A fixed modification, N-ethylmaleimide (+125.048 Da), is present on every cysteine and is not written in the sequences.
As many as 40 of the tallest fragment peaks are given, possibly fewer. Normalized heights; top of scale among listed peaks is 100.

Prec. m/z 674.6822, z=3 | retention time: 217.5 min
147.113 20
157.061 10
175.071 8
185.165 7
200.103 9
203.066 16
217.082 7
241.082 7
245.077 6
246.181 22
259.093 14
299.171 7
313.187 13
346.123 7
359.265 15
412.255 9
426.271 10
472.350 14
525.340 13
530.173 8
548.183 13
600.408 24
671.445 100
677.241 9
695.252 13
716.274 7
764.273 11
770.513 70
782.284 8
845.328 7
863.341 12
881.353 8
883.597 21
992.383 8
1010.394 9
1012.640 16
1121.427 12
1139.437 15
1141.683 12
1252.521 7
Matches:
1. SDTDEFSVEELVAQLLVK | secure, 99%
Monoisotopic mass: 2021.0205 Da | Precursor mass error: +2.1 ppm | Explained intensity: 93% | Bond coverage: 14 of 17 | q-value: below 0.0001
Fragment ions:
y6	671.445
y7	770.513
y5	600.408
y2	246.181
y8	883.597
y1	147.113
b2	203.066
y9	1012.640
b10	1139.437
y3	359.265
y4	472.350
internal EE	259.093
internal AQL	313.187
b5	548.183
b6	695.252
b10-H2O	1121.427
b8-H2O	863.341
y10	1141.683
b7-H2O	764.273
internal AQLL	426.271
b9	1010.394
internal LVAQ	412.255
b6-H2O	677.241
internal AQ	200.103
a2	175.071
b7	782.284
b9-H2O	992.383
b8	881.353
b5-H2O	530.173
internal DT	217.082
internal TDE	346.123
b11	1252.521
internal EE-H2O	241.082
internal VAQ	299.171
internal DE	245.077

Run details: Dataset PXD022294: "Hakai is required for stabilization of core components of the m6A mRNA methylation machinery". This sample is of Drosophila melanogaster origin. Experimental condition: strain: S2R+; material: cells; genotype: control knockdown (lacZ dsRNA). The protease used was trypsin. For these measurements the instrument was Q Exactive Plus and fragmentation was done by HCD.